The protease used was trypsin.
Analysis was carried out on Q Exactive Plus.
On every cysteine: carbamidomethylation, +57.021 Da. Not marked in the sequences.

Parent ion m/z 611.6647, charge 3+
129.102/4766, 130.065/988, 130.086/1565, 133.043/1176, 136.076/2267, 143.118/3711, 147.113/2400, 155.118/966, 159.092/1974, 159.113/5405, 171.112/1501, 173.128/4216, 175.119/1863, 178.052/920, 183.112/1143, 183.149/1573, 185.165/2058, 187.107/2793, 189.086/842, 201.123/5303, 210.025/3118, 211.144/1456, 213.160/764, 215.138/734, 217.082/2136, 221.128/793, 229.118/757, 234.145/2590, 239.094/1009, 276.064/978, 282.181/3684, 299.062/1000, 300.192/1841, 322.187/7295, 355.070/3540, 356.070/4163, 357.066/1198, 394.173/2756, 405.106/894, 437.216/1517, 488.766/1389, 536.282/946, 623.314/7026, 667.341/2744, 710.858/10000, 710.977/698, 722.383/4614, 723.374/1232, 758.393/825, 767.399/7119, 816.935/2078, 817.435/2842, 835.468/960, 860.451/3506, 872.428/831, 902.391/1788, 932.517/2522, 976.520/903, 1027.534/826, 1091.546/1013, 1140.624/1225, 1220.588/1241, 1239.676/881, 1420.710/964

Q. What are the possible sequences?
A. LSVLSLEDLRDVVCSK, 0.99

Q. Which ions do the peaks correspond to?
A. 129.10 = y1-H2O+, 130.09 = y1-NH3+, 133.04 = imm C(cam), 147.11 = y1+, 173.13 = a2+, 183.11 = b2-H2O+, 201.12 = b2+, 234.15 = y2+, 282.18 = b3-H2O+, 300.19 = b3+, 394.17 = y3+, 488.77 = y8++, 667.34 = y11++, 710.86 = y12++, 758.39 = y13-H2O++, 767.40 = y13++, 816.94 = y14++, 817.44 = y14++ 13C, 860.45 = y15++, 976.52 = y8+, 1091.55 = y9+, 1220.59 = y10+, 1420.71 = y12+
Looks chimeric with: GILDVCDEPLVSVDFR, charge 3, m/z 611.97; its peaks: 171.11 = b2+, 175.12 = y1+, 322.19 = y2+, 437.22 = y3+, 536.28 = y4+, 623.31 = y5+, 722.38 = y6+, 835.47 = y7+, 902.39 = b8+, 932.52 = y8+